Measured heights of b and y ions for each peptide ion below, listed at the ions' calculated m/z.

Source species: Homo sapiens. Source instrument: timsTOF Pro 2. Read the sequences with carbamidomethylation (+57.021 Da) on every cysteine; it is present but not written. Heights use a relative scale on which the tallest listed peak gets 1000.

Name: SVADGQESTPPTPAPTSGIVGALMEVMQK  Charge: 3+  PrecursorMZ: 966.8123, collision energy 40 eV
picco 275.171: 325 y2
picco 406.212: 191 y3
picco 505.280: 382 y4
picco 553.291: 392 y10^2
picco 558.252: 236 b6
picco 634.323: 261 y5
picco 638.344: 229 y12^2
picco 687.294: 318 b7
picco 765.363: 245 y6
picco 774.326: 213 b8
picco 780.910: 239 y15^2
picco 864.955: 1000 y17^2
picco 875.374: 484 b9
picco 878.447: 452 y7
picco 915.479: 182 y18^2
picco 949.485: 213 y8
picco 964.005: 124 y19^2
picco 972.427: 217 b10
picco 1006.506: 239 y9
picco 1012.531: 318 y20^2
picco 1063.055: 207 y21^2
picco 1105.574: 287 y10
picco 1106.571: 198 y22^2
picco 1170.527: 115 b12
picco 1171.093: 554 y23^2
picco 1218.658: 35 y11
picco 1275.680: 315 y12
picco 1338.617: 131 b14
picco 1560.812: 207 y15
picco 1680.771: 32 b18

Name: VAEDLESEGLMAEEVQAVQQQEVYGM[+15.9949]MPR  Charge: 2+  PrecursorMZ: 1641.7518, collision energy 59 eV
picco 607.269: 758 y5
picco 770.332: 846 y6
picco 869.401: 341 y7
picco 998.443: 1000 y8
picco 1126.502: 517 y9
picco 1254.561: 681 y10

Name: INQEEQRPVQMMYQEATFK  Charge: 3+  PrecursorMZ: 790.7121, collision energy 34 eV
picco 228.134: 239 b2
picco 356.193: 217 b3
picco 395.229: 358 y3
picco 443.719: 462 y7^2
picco 449.723: 415 b7^2
picco 466.266: 296 y4
picco 485.235: 371 b4
picco 498.249: 415 b8^2
picco 509.239: 251 y8^2
picco 547.783: 286 b9^2
picco 574.759: 346 y9^2
picco 595.309: 138 y5
picco 611.812: 305 b10^2
picco 614.278: 107 b5
picco 638.789: 192 y10^2
picco 677.333: 343 b11^2
picco 723.367: 409 y6
picco 736.849: 336 y12^2
picco 742.337: 289 b6
picco 742.853: 365 b12^2
picco 814.900: 255 y13^2
picco 824.385: 182 b13^2
picco 878.929: 296 y14^2
picco 886.430: 588 y7
picco 898.438: 233 b7
picco 943.450: 462 y15^2
picco 995.490: 129 b8
picco 1007.972: 406 y16^2
picco 1017.471: 88 y8
picco 1072.001: 1000 y17^2
picco 1094.559: 141 b9
picco 1129.022: 343 y18^2
picco 1148.511: 167 y9
picco 1276.570: 176 y10
picco 1472.691: 167 y12

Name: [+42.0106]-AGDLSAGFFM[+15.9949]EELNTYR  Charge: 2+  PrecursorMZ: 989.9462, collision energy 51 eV
picco 286.103: 541 b3
picco 399.187: 573 b4
picco 486.219: 508 b5
picco 553.273: 1000 y4
picco 557.257: 500 b6
picco 614.278: 903 b7
picco 666.357: 645 y5
picco 761.346: 847 b8
picco 795.400: 564 y6
picco 908.415: 492 b9
picco 924.442: 347 y7
picco 1071.478: 524 y8
picco 1218.546: 589 y9
picco 1365.614: 81 y10
picco 1422.636: 266 y11
picco 1493.673: 81 y12

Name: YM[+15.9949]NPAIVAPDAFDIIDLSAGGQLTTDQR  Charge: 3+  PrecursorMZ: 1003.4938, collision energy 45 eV
picco 303.178: 582 y2
picco 311.106: 884 b2
picco 425.149: 419 b3
picco 519.252: 78 y4
picco 522.202: 566 b4
picco 593.239: 364 b5
picco 620.300: 426 y5
picco 706.323: 713 b6
picco 733.384: 349 y6
picco 805.391: 884 b7
picco 861.442: 659 y7
picco 876.428: 1000 b8
picco 918.464: 558 y8
picco 973.481: 78 b9
picco 975.485: 535 y9
picco 1046.522: 644 y10
picco 1067.027: 419 y20^2
picco 1088.508: 395 b10
picco 1102.545: 752 y21^2
picco 1133.555: 287 y11
picco 1306.614: 473 b12
picco 1361.666: 442 y13
picco 1421.641: 388 b13
picco 1534.725: 271 b14

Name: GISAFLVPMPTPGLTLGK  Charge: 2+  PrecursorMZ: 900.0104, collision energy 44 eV
picco 329.182: 384 b4
picco 476.250: 537 b5
picco 531.350: 275 y5
picco 588.372: 76 y6
picco 589.334: 646 b6
picco 685.424: 278 y7
picco 688.403: 606 b7
picco 785.456: 215 b8
picco 786.472: 122 y8
picco 883.525: 354 y9
picco 916.496: 149 b9
picco 1014.565: 447 y10
picco 1111.618: 1000 y11
picco 1114.597: 33 b11
picco 1210.686: 275 y12
picco 1211.649: 219 b12
picco 1323.771: 232 y13
picco 1470.839: 70 y14

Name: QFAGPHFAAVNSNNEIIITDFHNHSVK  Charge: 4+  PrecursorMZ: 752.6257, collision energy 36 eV
picco 434.725: 76 y7^2
picco 655.846: 471 y11^2
picco 671.320: 748 b13^2
picco 712.388: 1000 y12^2
picco 721.374: 681 y6
picco 785.373: 454 b7
picco 833.931: 639 y14^2
picco 927.447: 647 b9
picco 934.469: 992 y16^2
picco 983.469: 311 y8
picco 991.490: 706 y17^2
picco 1026.516: 807 b10
picco 1041.024: 386 y18^2
picco 1084.517: 538 y9
picco 1197.601: 479 y10
picco 1310.685: 92 y11

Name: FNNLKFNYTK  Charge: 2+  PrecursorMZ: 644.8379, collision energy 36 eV
picco 376.162: 171 b3
picco 489.246: 218 b4
picco 525.267: 240 y4
picco 764.409: 227 b6
picco 800.430: 1000 y6
picco 913.514: 395 y7
picco 1041.515: 130 b8

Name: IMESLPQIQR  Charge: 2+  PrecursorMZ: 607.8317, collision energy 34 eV
picco 416.262: 587 y3
picco 461.206: 412 b4
picco 641.373: 1000 y5
picco 754.457: 247 y6
picco 841.489: 459 y7
picco 970.532: 541 y8
picco 1101.572: 170 y9

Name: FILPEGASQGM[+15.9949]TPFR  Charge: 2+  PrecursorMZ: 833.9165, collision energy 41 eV
picco 261.160: 1000 b2
picco 374.244: 460 b3
picco 471.297: 333 b4
picco 600.339: 71 b5
picco 667.323: 413 y5
picco 724.345: 71 y6
picco 728.398: 357 b7
picco 852.403: 683 y7
picco 939.435: 341 y8
picco 1196.536: 722 y11
picco 1293.589: 920 y12
picco 1406.673: 619 y13

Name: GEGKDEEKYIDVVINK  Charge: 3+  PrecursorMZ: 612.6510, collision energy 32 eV
picco 372.188: 345 b4
picco 374.240: 340 y3
picco 473.308: 523 y4
picco 518.733: 640 b9^2
picco 572.377: 427 y5
picco 575.275: 467 b10^2
picco 610.848: 609 y10^2
picco 616.257: 360 b6
picco 632.788: 690 b11^2
picco 675.369: 660 y11^2
picco 682.322: 680 b12^2
picco 687.404: 533 y6
picco 731.857: 279 b13^2
picco 732.883: 274 y12^2
picco 745.300: 1000 b7
picco 800.488: 330 y7
picco 825.441: 528 y14^2
picco 873.395: 300 b8
picco 963.551: 102 y8
picco 1036.458: 269 b9
picco 1091.646: 294 y9